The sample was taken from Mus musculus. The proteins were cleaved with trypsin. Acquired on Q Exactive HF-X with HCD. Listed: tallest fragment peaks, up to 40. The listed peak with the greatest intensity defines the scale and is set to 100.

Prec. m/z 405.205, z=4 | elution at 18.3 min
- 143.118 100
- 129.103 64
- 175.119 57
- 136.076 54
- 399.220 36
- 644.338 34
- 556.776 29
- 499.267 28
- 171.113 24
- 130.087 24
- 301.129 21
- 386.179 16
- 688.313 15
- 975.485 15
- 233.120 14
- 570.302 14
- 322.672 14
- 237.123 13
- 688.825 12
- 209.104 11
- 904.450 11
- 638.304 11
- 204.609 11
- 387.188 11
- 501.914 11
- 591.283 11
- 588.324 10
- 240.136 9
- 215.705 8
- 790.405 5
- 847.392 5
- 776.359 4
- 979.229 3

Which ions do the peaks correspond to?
{"y6": 790.41, "y7 +N": 904.45, "y8 +A": 975.49, "y9²⁺ +H": 556.78, "y10²⁺ +Y": 638.30, "y11²⁺ +T": 688.83, "b2 +AV": 171.11, "y1-H2O": 129.10, "y1-NH3": 130.09, "y3-NH3": 387.19, "a2": 143.12, "int(HA)": 209.10, "int(YH)": 301.13, "Imm-Y": 136.08}

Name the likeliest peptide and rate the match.
AVATYHANTEREQK (99%)

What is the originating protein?
SWI/SNF-related matrix-associated actin-dependent regulator of chromatin subfamily A member 4 (Smarca4, Q3TKT4), residues 503 to 516.